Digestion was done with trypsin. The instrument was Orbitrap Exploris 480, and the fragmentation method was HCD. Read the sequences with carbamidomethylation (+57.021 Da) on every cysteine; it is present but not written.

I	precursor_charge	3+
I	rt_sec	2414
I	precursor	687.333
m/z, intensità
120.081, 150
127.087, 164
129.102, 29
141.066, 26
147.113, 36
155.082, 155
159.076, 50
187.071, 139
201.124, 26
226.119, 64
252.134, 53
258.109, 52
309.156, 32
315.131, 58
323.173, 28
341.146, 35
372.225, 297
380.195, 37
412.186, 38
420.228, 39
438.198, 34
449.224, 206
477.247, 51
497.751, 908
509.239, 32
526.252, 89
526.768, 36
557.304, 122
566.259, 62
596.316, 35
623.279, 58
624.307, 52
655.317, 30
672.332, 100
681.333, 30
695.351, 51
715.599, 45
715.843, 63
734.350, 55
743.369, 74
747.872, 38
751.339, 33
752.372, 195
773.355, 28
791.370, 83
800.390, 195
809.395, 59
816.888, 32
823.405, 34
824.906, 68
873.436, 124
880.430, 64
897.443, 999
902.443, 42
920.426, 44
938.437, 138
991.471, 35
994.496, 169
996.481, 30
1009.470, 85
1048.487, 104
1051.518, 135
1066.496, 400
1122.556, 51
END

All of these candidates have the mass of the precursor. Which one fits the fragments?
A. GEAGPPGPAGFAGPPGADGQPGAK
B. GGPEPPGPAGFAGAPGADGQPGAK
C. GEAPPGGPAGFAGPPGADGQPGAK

Answer: A
A count of matched b and y ions gives 26 for A, 10 for B and 23 for C.

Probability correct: 99%
Marked peaks: 897.443: y10 | 497.751: y11++ | 1066.496: b13 | 372.225: y4 | 449.224: y10++ | 800.390: y9 | 994.496: y11 | 127.087: int GP-CO | 155.082: int GP | 120.081: imm F | 187.071: b2 | 938.437: b11 | 1051.518: y12 | 873.436: y20++ | 557.304: y6 | 1048.487: b13-H2O | 672.332: y7 | 1009.470: b12 | 791.370: b10 | 743.369: y8 | 824.906: y19++ | 226.119: int QP | 566.259: b7 | 315.131: b4 | 734.350: b9 | 252.134: int GPP | 258.109: b3 | 1122.556: y13 | 477.247: int PPGPAG | 159.076: a2 | 920.426: b11-H2O | 420.228: int PPGPA | 747.872: y17++ | 412.186: b5 | 380.195: int PGPAG | 147.113: y1 | 341.146: int PGAD | 991.471: b12-H2O | 438.198: int PPGAD | 509.239: b6 | 309.156: int GPPG | 681.333: parent-H2O+++ | 129.102: y1-H2O | 323.173: int AGPP | 773.355: b10-H2O | 201.124: y2-NH3